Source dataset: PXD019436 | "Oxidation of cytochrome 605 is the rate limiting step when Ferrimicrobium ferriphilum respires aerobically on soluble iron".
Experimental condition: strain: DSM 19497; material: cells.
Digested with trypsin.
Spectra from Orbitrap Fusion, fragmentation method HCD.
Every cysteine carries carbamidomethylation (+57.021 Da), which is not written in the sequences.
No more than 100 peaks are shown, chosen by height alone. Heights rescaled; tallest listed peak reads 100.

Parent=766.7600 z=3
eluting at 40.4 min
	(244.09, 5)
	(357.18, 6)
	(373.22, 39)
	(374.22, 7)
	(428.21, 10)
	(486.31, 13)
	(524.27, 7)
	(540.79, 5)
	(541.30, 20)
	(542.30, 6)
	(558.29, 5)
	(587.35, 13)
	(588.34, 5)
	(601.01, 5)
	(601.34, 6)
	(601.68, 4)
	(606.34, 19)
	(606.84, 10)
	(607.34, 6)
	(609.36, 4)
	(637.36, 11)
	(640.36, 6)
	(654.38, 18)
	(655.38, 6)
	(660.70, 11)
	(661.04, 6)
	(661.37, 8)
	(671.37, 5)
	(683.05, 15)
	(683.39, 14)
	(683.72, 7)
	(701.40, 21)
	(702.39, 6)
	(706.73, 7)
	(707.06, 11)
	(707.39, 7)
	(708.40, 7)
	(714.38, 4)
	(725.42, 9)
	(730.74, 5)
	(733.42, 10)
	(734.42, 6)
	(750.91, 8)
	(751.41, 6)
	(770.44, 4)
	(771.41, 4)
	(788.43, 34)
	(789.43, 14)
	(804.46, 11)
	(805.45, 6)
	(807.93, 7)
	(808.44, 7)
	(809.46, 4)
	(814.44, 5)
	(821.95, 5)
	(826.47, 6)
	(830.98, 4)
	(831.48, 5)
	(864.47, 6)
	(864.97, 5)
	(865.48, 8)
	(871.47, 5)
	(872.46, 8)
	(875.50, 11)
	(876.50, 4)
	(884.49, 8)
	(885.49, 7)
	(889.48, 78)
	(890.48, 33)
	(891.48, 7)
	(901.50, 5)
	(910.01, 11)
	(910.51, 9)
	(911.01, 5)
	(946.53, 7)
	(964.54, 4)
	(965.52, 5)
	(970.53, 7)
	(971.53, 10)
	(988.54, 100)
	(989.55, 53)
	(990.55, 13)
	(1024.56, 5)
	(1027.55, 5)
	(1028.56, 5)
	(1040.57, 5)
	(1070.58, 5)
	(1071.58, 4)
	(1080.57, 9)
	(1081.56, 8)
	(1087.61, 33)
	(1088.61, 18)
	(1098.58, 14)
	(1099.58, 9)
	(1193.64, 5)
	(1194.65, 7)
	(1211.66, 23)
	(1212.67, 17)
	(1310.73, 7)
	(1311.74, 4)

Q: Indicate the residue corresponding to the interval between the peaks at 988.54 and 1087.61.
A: Observed 99.07, residue mass 99.07, matched to valine (V).

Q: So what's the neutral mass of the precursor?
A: Computed: 2297.258 Da. Method: (m/z − 1.00728) × 3.

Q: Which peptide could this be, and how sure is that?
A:
#1 LANELLATGTNLVVTSNTLPTR 99%

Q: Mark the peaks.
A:
y9 988.54
y8 889.48
y9 isotope 989.55
y3 373.22
y7 788.43
y10 1087.61
y8 isotope 890.48
b12 1211.66
y6 701.40
b5 541.30
y10 isotope 1088.61
b6 654.38
b12 isotope 1212.67
y7 isotope 789.43
b11 1098.58
y5 587.35
y9 2nd isotope 990.55
y4 486.31
b6-17 637.36
b4 428.21
y9-17 971.53
b7 725.42
b11-18 1080.57
b11 isotope 1099.58
y8-17 872.46
b9-18 865.48
y13^2+ 708.40
y3 isotope 374.22
y8 2nd isotope 891.48
y9-18 970.53
b12-17 1194.65
b13 1310.73
b5-17 524.27
b8 826.47
b6 isotope 655.38
int NEL 357.18
y6 isotope 702.39
b5 isotope 542.30
y10-17 1070.58
y8-18 871.47
y16-17^2+ 814.44
b12-18 1193.64
int NE 244.09
b13 isotope 1311.74
y10-17 isotope 1071.58